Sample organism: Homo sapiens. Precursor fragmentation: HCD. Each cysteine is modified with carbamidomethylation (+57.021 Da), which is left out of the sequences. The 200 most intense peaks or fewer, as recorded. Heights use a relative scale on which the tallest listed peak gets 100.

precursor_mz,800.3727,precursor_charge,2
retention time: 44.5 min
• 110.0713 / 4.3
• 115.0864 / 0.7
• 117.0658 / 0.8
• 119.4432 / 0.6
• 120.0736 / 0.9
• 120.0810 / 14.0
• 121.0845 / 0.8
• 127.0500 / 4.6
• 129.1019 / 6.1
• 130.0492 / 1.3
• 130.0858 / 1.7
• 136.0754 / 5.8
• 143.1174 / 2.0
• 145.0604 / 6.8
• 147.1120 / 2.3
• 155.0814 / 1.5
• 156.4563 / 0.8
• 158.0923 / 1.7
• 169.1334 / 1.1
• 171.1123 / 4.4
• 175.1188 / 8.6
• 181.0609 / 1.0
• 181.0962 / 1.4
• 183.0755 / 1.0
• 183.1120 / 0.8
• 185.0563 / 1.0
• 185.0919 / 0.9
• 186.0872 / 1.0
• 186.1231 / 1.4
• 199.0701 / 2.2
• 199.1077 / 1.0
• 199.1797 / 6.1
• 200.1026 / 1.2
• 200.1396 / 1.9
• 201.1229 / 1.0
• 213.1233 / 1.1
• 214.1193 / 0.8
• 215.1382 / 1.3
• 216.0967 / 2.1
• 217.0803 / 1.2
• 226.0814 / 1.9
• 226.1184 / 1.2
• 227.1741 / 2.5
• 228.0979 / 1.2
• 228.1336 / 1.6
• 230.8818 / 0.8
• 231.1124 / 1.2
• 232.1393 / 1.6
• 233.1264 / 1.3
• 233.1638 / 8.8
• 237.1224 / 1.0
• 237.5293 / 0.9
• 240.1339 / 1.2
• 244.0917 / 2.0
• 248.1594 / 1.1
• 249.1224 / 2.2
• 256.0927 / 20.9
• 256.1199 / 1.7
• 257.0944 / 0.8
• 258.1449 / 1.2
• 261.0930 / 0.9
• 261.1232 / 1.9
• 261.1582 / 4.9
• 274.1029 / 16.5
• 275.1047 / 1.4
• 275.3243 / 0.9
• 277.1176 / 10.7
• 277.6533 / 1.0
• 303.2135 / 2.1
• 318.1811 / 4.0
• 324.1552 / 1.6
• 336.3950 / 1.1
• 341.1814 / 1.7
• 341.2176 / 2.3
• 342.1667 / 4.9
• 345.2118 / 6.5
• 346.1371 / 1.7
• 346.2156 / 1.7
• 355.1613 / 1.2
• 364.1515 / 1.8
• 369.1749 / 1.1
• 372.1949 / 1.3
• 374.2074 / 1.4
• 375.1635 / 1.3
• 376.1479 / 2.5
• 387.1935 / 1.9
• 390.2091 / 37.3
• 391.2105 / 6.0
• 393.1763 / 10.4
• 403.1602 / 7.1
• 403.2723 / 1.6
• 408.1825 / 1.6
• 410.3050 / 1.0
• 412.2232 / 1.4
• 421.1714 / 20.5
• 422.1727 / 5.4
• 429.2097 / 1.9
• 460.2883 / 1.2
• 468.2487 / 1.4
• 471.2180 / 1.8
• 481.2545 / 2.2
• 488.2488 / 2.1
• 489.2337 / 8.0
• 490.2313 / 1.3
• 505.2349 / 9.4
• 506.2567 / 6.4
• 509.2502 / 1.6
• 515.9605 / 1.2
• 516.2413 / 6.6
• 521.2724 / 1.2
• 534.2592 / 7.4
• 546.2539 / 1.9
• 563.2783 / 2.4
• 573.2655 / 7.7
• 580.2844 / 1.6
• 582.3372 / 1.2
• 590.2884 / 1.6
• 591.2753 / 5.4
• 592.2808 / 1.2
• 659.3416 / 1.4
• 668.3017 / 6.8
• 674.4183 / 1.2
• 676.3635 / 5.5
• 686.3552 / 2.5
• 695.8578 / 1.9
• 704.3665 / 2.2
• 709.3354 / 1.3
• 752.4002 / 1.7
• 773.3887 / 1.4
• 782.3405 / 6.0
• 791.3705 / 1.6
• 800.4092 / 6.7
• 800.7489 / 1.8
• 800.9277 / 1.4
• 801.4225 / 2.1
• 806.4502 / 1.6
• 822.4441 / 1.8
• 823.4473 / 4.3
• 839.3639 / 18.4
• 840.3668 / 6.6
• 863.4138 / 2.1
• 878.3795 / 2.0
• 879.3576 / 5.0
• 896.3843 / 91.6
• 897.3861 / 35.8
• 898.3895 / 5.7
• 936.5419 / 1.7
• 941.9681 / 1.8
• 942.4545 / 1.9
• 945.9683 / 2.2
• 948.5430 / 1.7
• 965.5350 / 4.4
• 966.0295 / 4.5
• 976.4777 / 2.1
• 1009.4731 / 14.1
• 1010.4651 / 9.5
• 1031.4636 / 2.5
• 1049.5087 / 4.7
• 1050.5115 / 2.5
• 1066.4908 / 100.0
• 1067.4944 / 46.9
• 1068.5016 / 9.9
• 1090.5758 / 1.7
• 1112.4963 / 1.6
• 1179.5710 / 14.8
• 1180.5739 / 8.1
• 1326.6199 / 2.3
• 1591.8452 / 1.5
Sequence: GSEFIGIGGNYDGTGR (prob. 99%)
Mods: none; Molecular formula: C68H102N20O25; Calculated mass: 1598.7325 Da; Bond coverage: 13 of 15; Precursor neutral mass: 1598.731 Da; Stretches of unproven order: G1-S2, G13-T14
Peak labels:
175.1188  y1 +R
232.1393  y2 +G
390.2091  y4 +GT
505.2349  y5 +D
668.3017  y6 +Y
782.3405  y7 +N
839.3639  y8 +G
896.3843  y9 +G
1009.4731  y10 +I
1066.4908  y11 +G
1179.5710  y12 +I
590.2884  y12^2
145.0604  b2 +GS
274.1029  b3 +E
421.1714  b4 +F
534.2592  b5 +I
591.2753  b6 +G
704.3665  b7 +I
158.0923  y1-NH3
372.1949  y4-H2O
878.3795  y9-H2O
879.3576  y9-NH3
127.0500  b2-H2O
256.0927  b3-H2O
403.1602  b4-H2O
516.2413  b5-H2O
573.2655  b6-H2O
686.3552  b7-H2O
117.0658  a2
393.1763  a4
506.2567  a5
563.2783  a6
676.3635  a7
791.3705  p-H2O^2
143.1174  int IG-CO
171.1123  int IG
199.0701  int SE-H2O
216.0967  int GTG
217.0803  int SE
228.1336  int GIG
233.1638  int FI-CO
249.1224  int EF-CO
261.1582  int FI
277.1176  int EF
318.1811  int FIG
341.2176  int IGIG
346.1371  int SEF-H2O
364.1515  int SEF
120.0810  imm(F)
136.0754  imm(Y)
121.0845  imm(F)+i
257.0944  b3-H2O+i
275.1047  b3+i
391.2105  y4+i
422.1727  b4+i
592.2808  b6+i
840.3668  y8+i
897.3861  y9+i
898.3895  y9+2i
1067.4944  y11+i
1068.5016  y11+2i
1180.5739  y12+i